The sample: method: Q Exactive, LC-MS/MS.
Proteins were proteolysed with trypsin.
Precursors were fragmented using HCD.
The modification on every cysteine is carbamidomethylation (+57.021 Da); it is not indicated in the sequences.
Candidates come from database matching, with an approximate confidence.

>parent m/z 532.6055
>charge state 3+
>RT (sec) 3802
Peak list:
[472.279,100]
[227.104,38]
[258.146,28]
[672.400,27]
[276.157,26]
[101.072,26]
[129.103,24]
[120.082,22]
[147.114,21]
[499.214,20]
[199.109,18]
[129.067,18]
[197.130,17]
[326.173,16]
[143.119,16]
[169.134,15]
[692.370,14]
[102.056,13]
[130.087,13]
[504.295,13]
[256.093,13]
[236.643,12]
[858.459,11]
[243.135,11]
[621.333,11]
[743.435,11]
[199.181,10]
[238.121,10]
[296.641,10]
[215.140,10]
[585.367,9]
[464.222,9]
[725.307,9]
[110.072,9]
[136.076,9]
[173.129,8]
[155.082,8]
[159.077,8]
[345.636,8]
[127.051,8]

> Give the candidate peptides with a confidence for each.
GAPEPGTQDASIPVEK
Reliability: firm

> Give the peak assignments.
101.07 = a2, 102.06 = imm E, 129.07 = b2, 129.10 = y1-H2O, 130.09 = y1-NH3, 147.11 = y1, 155.08 = internal PG, 159.08 = internal GT, 169.13 = internal PV-CO, 197.13 = internal PV, 199.11 = internal PE-CO, 227.10 = internal PE, 236.64 = y4(2+), 258.15 = y2-H2O, 276.16 = y2, 326.17 = internal PVE, 472.28 = y4, 585.37 = y5, 672.40 = y6, 743.44 = y7, 858.46 = y8

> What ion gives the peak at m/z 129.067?
Peak at m/z 129.067, assigned b2: the first 2 residues (GA), charge 1+.

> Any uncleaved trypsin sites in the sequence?
Missed cleavages: none.